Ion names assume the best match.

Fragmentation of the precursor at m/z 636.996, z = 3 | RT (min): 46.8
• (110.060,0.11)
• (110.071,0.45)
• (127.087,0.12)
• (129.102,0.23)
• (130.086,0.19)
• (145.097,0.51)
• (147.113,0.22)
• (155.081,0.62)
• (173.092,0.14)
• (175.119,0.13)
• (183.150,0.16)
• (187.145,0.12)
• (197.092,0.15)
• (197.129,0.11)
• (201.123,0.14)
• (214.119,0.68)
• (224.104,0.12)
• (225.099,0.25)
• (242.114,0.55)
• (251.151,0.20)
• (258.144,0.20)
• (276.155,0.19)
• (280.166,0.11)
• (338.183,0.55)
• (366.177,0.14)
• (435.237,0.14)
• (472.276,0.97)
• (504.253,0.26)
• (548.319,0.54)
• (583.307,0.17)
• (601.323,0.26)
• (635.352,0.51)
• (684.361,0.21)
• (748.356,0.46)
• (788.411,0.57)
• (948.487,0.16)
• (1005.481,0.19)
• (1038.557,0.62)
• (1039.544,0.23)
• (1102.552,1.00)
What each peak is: 147.113 [y1 +K]; 276.155 [y2 +E]; 472.276 [y4 +PV]; 601.323 [y5 +E]; 748.356 [y6 +M(ox)]; 948.487 [y8 +SL]; 1005.481 [y9 +G]; 1102.552 [y10 +P]; 173.092 [b2 +AT]; 129.102 [y1-H2O]; 130.086 [y1-NH3]; 258.144 [y2-H2O]; 583.307 [y5-H2O]; 684.361 [y6-CH4SO]; 155.081 [b2-H2O]; 242.114 [b3-H2O]; 145.097 [a2]; 197.129 [int PV]; 201.123 [int IS]; 225.099 [int SH]; 251.151 [int HL]; 338.183 [int ISH]; 435.237 [int PISH]; 548.319 [int PISHL]; 110.071 [immonium H]
Best match: ATSPISHLPGSLM(ox)EPVEK
Match confidence: 0.99
Mods: oxidation on M13; Formula: C83H137N21O28S; Matched intensity: 68%; Cleavages seen: 9 of 17; Protein match: FAST kinase domain-containing protein 4 (TBRG4, Q969Z0); Order taken from the database: A1-T2, S3-L8, S11-L12, P15-V16

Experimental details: The biological source of the sample is Homo sapiens. Dissociation method: HCD.